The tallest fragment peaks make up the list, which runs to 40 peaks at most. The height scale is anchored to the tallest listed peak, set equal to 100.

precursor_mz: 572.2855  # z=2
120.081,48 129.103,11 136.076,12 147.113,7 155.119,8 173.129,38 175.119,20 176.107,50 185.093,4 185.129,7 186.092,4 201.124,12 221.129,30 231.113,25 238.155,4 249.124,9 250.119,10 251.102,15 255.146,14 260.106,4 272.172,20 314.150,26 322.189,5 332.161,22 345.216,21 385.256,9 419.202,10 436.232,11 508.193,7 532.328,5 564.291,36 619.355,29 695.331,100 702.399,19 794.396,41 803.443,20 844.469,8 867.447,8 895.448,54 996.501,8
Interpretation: FTTVMQNFR
Assignment confidence: secure, 99%
Mods: none
Monoisotopic mass: 1142.5543 Da
Share of listed intensity explained: 60%
Measured neutral mass: 1142.556 Da
Explained peaks: 695.33 is y5 | 895.45 is y7 | 120.08 is imm(F) | 794.40 is y6 | 173.13 is internal-TV-28 | 564.29 is y4 | 221.13 is a2 | 231.11 is b2-18 | 332.16 is b3-18 | 175.12 is y1 | 201.12 is internal-TV | 436.23 is y3 | 419.20 is y3-17 | 249.12 is b2 | 996.50 is y8 | 322.19 is y2 | 260.11 is internal-MQ

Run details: The sample material stems from Homo sapiens. The technique used to fragment the peptides was HCD.